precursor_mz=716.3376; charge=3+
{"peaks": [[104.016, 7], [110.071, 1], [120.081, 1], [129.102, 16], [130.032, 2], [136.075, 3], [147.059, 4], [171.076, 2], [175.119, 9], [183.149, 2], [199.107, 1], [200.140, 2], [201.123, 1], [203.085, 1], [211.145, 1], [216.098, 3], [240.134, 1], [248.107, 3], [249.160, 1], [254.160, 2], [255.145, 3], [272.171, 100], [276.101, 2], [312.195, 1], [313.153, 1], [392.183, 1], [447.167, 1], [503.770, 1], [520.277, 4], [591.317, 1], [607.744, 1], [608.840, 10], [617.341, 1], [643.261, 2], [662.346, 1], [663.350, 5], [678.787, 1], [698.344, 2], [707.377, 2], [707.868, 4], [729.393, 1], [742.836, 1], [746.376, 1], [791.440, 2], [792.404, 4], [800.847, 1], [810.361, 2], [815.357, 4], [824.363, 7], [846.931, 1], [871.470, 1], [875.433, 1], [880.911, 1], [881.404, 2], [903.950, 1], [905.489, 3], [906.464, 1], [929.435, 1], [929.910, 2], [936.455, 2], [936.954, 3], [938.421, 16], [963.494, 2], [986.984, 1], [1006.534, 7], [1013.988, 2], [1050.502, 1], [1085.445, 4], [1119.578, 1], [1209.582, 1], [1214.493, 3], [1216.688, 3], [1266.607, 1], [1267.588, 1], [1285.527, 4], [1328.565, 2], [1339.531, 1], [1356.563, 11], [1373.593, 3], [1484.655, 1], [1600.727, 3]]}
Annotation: {"272.17": "y2", "938.42": "b16(2+)", "1356.56": "b12", "175.12": "y1", "824.36": "b14(2+)", "663.35": "y5", "1285.53": "b11", "520.28": "internal-KYID", "147.06": "a1", "1085.45": "b9", "815.36": "b14-H2O(2+)", "1214.49": "b10", "936.95": "y16(2+) isotope", "255.15": "y2-NH3", "136.08": "imm. Y", "248.11": "a2", "200.14": "internal-AK", "936.46": "y16(2+)", "276.10": "b2", "791.44": "y6", "1328.57": "a12", "254.16": "y2-H2O", "929.91": "b16-NH3(2+)", "643.26": "b11(2+)", "678.79": "b12(2+)", "1339.53": "b12-NH3", "447.17": "b4", "392.18": "internal-YID", "607.74": "b10(2+)", "742.84": "b13(2+)", "1484.66": "b13", "880.91": "b15(2+)", "986.98": "y17(2+)", "120.08": "imm. F"}
Possible peptides:
- C(+71.04)TGNYGRFDEAAKYIDPR, probability 0.90
Monoisotopic mass: 2145.9902 Da | Organism: Akkermansia muciniphila | Residues whose order the peaks leave open: G3-N4, Y5-D9

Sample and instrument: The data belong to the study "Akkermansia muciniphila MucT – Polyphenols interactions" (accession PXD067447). Organism of origin: Akkermansia muciniphila ATCC BAA-835. Sample details: strain: MucT (ATCC BAA-835); material: cells; medium: basal medium; treatment: vehicle control; time: 21 h. Protein digestion was performed with trypsin. Precursors were fragmented using HCD; instrument: Orbitrap Exploris 480.